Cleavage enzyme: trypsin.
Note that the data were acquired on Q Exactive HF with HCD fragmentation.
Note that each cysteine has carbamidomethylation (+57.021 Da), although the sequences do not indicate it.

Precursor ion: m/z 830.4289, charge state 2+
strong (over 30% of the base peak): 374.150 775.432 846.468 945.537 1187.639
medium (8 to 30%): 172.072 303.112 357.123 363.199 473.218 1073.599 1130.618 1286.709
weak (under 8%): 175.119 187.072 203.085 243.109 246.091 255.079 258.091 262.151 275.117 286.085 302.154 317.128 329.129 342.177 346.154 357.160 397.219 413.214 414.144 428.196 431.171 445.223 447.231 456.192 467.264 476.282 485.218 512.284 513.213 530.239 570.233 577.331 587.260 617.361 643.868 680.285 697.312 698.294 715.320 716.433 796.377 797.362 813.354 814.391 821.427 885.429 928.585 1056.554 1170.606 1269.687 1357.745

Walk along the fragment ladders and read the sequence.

The precursor's neutral mass is 1658.843 Da, given m/z 830.4289 and charge 2+.

y ions: C-terminus first, starting mass water plus a proton (19.018):
y1 175.119: +156.101 = R
y2 262.151: +87.032 = S
y3 363.199: +101.048 = T
y4 476.282: +113.083 = L/I
y5 577.331: +101.049 = T
y7 775.432: +198.101 = a gap that may be P + T (this step gives no order)
y8 846.468: +71.036 = A
y9 945.537: +99.069 = V
y10 1073.599: +128.062 = Q
y11 1130.618: +57.019 = G
y12 1187.639: +57.021 = G
y13 1286.709: +99.070 = V
y14 1357.745: +71.036 = A
Between the last y ion and the whole peptide (MH+): 302.11 = an unassigned stretch

We read the b series from the N-terminus, starting from a proton (1.007):
b2 172.072: +171.065 = a gap that may be G + N (this step gives no order)
b3 303.112: +131.040 = M
b4 374.150: +71.038 = A
b5 473.218: +99.068 = V
b6 530.239: +57.021 = G
b7 587.260: +57.021 = G
b8 715.320: +128.060 = Q
b9 814.391: +99.071 = V
b10 885.429: +71.038 = A

From these steps alone: <171.065>MAVGGQVA<198.101>TLTSR. L stands for leucine or isoleucine, which have the same mass.

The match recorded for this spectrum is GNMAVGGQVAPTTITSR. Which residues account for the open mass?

171.065 = GN (calculated 171.064)
198.101 = PT (calculated 198.100)
The whole peptide comes to 1658.841 Da, against 1658.843 measured.

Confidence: 0.98
Peak assignments: 172.072: b2; 175.119: y1; 203.085: internal-MA; 243.109: internal-GGQ; 246.091: internal-NM; 262.151: y2; 275.117: a3; 286.085: b3-NH3; 302.154: internal-MAV; 303.112: b3; 317.128: internal-NMA; 342.177: internal-VGGQ; 346.154: a4; 357.123: b4-NH3; 363.199: y3; 374.150: b4; 445.223: a5; 456.192: b5-NH3; 473.218: b5; 476.282: y4; 513.213: b6-NH3; 530.239: b6; 570.233: b7-NH3; 577.331: y5; 587.260: b7; 697.312: b8-H2O; 698.294: b8-NH3; 715.320: b8; 775.432: y7; 796.377: b9-H2O; 797.362: b9-NH3; 814.391: b9; 821.427: prec-H2O++; 846.468: y8; 885.429: b10; 945.537: y9; 1073.599: y10; 1130.618: y11; 1170.606: y12-NH3; 1187.639: y12; 1269.687: y13-NH3; 1286.709: y13; 1357.745: y14